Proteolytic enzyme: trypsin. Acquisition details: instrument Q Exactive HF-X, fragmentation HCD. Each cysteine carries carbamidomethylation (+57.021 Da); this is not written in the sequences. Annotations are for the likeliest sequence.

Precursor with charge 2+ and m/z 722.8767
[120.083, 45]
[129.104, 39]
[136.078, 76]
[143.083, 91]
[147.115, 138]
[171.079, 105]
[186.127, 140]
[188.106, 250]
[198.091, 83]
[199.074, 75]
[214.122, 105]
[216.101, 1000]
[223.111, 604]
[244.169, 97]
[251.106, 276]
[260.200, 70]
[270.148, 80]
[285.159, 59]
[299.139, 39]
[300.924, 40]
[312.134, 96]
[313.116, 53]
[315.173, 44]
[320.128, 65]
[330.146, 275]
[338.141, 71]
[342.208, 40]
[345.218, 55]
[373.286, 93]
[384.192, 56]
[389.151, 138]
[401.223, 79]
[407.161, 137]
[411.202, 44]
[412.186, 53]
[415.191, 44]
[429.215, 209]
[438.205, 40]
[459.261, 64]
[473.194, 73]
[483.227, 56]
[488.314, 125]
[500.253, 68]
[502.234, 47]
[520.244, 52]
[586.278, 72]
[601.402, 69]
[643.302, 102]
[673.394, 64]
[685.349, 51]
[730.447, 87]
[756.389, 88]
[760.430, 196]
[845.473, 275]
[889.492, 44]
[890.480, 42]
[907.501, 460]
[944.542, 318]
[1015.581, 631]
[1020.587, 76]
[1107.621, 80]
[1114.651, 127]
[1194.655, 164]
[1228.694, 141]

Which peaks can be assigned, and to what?
147.115 = y1 +K; 244.169 = y2 +P; 345.218 = y3 +T; 459.261 = y4 +N; 673.394 = y6 +TL; 760.430 = y7 +S; 907.501 = y8 +F; 1020.587 = y9 +I; 1107.621 = y10 +S; 1194.655 = y11 +S; 251.106 = b2 +SY; 338.141 = b3 +S; 129.104 = y1-H2O; 889.492 = y8-H2O; 890.480 = y8-NH3; 320.128 = b3-H2O; 407.161 = b4-H2O; 520.244 = b5-H2O; 223.111 = a2; 120.083 = imm. F; 136.078 = imm. Y

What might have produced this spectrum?
SYSSIFSTLNTPK 90%
Probably mixed in: NTNVAVDEIDLIK (2+, m/z 722.40): 216.101 = b2; 260.200 = y2; 330.146 = b3; 373.286 = y3; 429.215 = b4; 488.314 = y4; 500.253 = b5; 601.402 = y5; 730.447 = y6; 845.473 = y7; 944.542 = y8; 1015.581 = y9; 1114.651 = y10; 1228.694 = y11